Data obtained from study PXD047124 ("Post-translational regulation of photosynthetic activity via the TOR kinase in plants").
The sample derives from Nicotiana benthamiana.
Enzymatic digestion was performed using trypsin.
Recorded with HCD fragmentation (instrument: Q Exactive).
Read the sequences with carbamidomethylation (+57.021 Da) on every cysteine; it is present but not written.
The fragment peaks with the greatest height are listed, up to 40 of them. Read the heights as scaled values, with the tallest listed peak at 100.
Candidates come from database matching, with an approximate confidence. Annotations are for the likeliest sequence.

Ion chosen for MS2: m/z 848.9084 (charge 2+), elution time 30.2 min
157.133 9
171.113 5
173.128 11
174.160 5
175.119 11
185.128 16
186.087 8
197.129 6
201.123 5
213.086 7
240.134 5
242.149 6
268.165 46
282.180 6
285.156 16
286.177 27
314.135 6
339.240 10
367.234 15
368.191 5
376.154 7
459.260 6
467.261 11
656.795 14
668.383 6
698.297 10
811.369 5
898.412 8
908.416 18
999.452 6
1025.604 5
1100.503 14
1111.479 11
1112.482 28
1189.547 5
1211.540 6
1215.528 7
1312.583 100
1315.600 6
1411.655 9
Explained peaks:
175.12  y1
698.30  y5
811.37  y6
898.41  y7
999.45  y8
1100.50  y9
1215.53  y10
1312.58  y11
656.80  y11++
1411.66  y12
185.13  b2
286.18  b3
268.17  b3-H2O
367.23  b4-H2O
157.13  a2
173.13  internal TV-CO
197.13  internal VP
201.12  internal TV
213.09  internal PD
314.14  internal PDT
Putative peptide: ALTVPDTTSIYEACR
ID confidence: 0.90
Mods: only the fixed ones | Precursor mass error: -6.8 ppm | Intensity explained: 65% | Bonds covered: 10 of 14 | Measured neutral mass: 1695.802 Da